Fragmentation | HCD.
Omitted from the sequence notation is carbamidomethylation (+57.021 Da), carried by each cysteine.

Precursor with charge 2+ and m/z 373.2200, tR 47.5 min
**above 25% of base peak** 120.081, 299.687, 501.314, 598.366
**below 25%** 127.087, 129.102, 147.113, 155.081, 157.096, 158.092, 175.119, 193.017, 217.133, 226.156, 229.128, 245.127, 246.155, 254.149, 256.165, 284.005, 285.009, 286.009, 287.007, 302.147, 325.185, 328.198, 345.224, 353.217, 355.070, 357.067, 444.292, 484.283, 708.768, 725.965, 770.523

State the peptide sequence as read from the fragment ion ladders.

The 2+ precursor at m/z 373.2200 corresponds to a neutral mass of 744.425 Da.

Beginning at water plus a proton (19.018), read the y ions from the C-terminus:
y1 175.119: +156.101 = R
y2 246.155: +71.036 = A
y3 345.224: +99.069 = V
y4 444.292: +99.068 = V
y5 501.314: +57.022 = G
y6 598.366: +97.052 = P
What remains between the final y ion and the whole peptide (MH+)? 147.07 = F

Reading from the N-terminal end, the b series starts at a proton (1.007):
b2 245.127: +244.120 = perhaps F + P, or L/I + M (order unknown)
b3 302.147: +57.020 = G

Match: FPGVVAR, calculated mass 744.428 Da.

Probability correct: 0.99
Fragment matches:
| m/z | ion |
|---|---|
| 501.314 | y5 |
| 299.687 | y6(2+) |
| 120.081 | imm. F |
| 598.366 | y6 |
| 345.224 | y3 |
| 444.292 | y4 |
| 155.081 | PG internal |
| 175.119 | y1 |
| 217.133 | a2 |
| 229.128 | y2-NH3 |
| 246.155 | y2 |
| 254.149 | PGV internal |
| 328.198 | y3-NH3 |
| 245.127 | b2 |
| 158.092 | y1-NH3 |
| 484.283 | y5-NH3 |
| 256.165 | GVV internal |
| 127.087 | PG-CO internal |
| 129.102 | GV-CO internal |
| 353.217 | PGVV internal |
| 302.147 | b3 |
| 157.096 | GV internal |